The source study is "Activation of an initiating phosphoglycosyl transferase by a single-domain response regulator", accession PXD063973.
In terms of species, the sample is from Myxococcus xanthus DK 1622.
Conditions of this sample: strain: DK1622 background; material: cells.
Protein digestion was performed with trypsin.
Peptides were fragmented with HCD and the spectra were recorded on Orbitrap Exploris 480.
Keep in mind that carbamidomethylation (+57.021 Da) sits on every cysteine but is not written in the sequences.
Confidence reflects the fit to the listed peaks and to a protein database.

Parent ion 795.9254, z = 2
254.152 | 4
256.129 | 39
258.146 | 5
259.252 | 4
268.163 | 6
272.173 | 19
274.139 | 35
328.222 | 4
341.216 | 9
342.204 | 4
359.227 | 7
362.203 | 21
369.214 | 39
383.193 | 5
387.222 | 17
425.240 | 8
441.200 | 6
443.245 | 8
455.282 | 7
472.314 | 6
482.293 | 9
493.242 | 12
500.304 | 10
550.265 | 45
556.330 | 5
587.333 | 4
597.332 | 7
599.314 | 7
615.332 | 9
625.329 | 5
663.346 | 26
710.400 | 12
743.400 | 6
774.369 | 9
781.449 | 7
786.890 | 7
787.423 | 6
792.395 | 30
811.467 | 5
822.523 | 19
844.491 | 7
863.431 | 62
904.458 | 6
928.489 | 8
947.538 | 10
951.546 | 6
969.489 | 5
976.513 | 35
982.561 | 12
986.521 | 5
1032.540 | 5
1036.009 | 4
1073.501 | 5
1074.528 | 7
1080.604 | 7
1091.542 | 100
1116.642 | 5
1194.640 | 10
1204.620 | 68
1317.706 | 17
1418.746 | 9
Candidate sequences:
#1 TATLLDLAEIGMSQK	almost certain
Mods: none
Calculated mass: 1589.8335 Da
Precursor error: +1.8 ppm
Cleavages seen: 11 of 14
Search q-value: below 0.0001
Protein: protein-secreting ATPase (gspE, Q1D9E1)
Position in protein: 324-338
Species: Myxococcus xanthus
Order taken from the database: T1-A2, S13-K15
Fragment ions:
254.152 | 4 = ?
256.129 | 39 = b3-18
258.146 | 5 = y2-17
259.252 | 4 = ?
268.163 | 6 = ?
272.173 | 19 = ?
274.139 | 35 = b3
328.222 | 4 = TLL internal
341.216 | 9 = ?
342.204 | 4 = ?
359.227 | 7 = a4
362.203 | 21 = y3
369.214 | 39 = b4-18
383.193 | 5 = ?
387.222 | 17 = b4
425.240 | 8 = ?
441.200 | 6 = ?
443.245 | 8 = ?
455.282 | 7 = LLDL internal
472.314 | 6 = a5
482.293 | 9 = b5-18
493.242 | 12 = y4
500.304 | 10 = b5
550.265 | 45 = y5
556.330 | 5 = ?
587.333 | 4 = ?
597.332 | 7 = b6-18
599.314 | 7 = ?
615.332 | 9 = b6
625.329 | 5 = ?
663.346 | 26 = y6
710.400 | 12 = b7-18
743.400 | 6 = ?
774.369 | 9 = y7-18
781.449 | 7 = b8-18
786.890 | 7 = ?
787.423 | 6 = ?
792.395 | 30 = y7
811.467 | 5 = ?
822.523 | 19 = ?
844.491 | 7 = ?
863.431 | 62 = y8
904.458 | 6 = ?
928.489 | 8 = b9
947.538 | 10 = ?
951.546 | 6 = ?
969.489 | 5 = ?
976.513 | 35 = y9
982.561 | 12 = ?
986.521 | 5 = ?
1032.540 | 5 = ?
1036.009 | 4 = ?
1073.501 | 5 = ?
1074.528 | 7 = ?
1080.604 | 7 = b11-18
1091.542 | 100 = y10
1116.642 | 5 = ?
1194.640 | 10 = ?
1204.620 | 68 = y11
1317.706 | 17 = y12
1418.746 | 9 = y13